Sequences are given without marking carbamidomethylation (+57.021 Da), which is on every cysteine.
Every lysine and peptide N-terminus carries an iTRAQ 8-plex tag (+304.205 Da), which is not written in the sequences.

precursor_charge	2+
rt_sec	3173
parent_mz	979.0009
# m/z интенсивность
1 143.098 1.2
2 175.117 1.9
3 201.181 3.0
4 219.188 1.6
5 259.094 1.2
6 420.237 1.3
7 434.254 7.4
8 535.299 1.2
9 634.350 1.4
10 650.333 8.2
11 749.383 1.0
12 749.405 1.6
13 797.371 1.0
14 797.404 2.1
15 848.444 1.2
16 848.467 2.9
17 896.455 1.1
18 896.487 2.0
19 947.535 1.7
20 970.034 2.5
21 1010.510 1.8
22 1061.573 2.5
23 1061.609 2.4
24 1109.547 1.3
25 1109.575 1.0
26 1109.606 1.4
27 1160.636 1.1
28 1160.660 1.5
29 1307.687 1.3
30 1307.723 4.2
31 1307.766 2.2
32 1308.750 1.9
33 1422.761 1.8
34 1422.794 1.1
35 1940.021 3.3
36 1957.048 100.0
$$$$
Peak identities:
| m/z | ion |
|---|---|
| 650.333 | b3 |
| 434.254 | b1 |
| 1307.723 | y11 |
| 848.467 | y7 |
| 970.034 | precursor-H2O 2+ |
| 1061.573 | y9 |
| 797.404 | b4 |
| 175.117 | y1 |
| 1422.761 | y12 |
| 1010.510 | b6 |
| 947.535 | y8 |
| 535.299 | b2 |
| 896.455 | b5 |
| 1160.636 | y10 |
| 1109.575 | b7 |
Possible sequences:
* ETDFVNVTIQSLMR: 0.99
Mods: only the fixed ones; Precursor error: -21.5 ppm; Explained intensity: 24%; Bond coverage: 8 of 13; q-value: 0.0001; Measured neutral mass: 1955.987 Da; Stretches of unproven order: T8-M13

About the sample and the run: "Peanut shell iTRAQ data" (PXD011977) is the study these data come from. organism=Arachis hypogaea. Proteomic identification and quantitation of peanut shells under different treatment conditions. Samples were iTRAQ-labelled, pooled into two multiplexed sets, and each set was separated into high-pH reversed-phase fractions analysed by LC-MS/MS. Recorded for this sample: run type: fraction series; material: shell; extract: high-pH reversed-phase peptide fraction; itraq channels: mixed treatment conditions. The peptides result from digestion with trypsin. The data come from TripleTOF 5600.